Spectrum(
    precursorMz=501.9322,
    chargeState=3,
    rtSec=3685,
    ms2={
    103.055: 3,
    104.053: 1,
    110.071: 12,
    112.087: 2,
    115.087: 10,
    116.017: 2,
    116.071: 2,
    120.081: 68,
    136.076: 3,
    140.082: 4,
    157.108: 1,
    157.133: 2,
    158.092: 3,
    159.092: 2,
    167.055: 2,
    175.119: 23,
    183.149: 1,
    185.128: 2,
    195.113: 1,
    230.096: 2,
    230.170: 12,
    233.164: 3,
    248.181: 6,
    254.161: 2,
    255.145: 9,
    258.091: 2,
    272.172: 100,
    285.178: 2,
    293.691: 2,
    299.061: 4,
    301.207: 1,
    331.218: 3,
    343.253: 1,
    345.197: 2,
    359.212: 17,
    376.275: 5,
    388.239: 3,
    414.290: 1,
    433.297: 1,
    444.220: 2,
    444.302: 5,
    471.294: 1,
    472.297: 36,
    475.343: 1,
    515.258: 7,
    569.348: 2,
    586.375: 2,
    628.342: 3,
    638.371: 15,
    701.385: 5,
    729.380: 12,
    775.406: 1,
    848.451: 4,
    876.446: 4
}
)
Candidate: (+229.16)-EIPC(+57.02)FIAGDPR (confidence 0.99)
Modifications: a TMT 6/10/11-plex tag on the N-terminus and carbamidomethylation on C4 | Molecular formula: C64[13C]4H107N16[15N]O19S | Monoisotopic mass: 1502.7754 Da | Precursor error: -0.4 ppm | Explained intensity: 78% | Backbone bonds with an ion: 9 of 10 | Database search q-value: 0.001 | From protein: Myeloid-specific peroxidase (mpx, I3J6I9) | Position in protein: 384-394 | Species: Oreochromis niloticus | Order taken from the database: G8-D9
Explained peaks: y(1) (175.119); y(2) (272.172); y(4) (444.220); y(5) (515.258); y(6) (628.342); y(7) (775.406); b(1) (359.212); b(2) (472.297); b(3) (569.348); b(4) (729.380); b(5) (876.446); y(1)-H2O (157.108); y(1)-NH3 (158.092); y(2)-H2O (254.161); y(2)-NH3 (255.145); a(1) (331.218); a(2) (444.302); a(4) (701.385); a(5) (848.451); internal-IA-CO (157.133); internal-IA (185.128); internal-PC(+57.02)-CO (230.096); internal-PC(+57.02) (258.091); imm. R-NH3 (112.087); imm. F (120.081); tag ion (230.170)

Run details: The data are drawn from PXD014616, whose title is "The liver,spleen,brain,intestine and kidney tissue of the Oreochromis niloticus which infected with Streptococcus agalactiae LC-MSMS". The sample under study is from Oreochromis niloticus niloticus. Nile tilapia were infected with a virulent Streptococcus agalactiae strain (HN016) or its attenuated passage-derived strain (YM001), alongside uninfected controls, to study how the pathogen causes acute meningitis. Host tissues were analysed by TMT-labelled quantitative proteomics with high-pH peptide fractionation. Experimental condition: fraction: 10. Proteins were digested with trypsin. Precursors were fragmented using HCD; instrument: Q Exactive.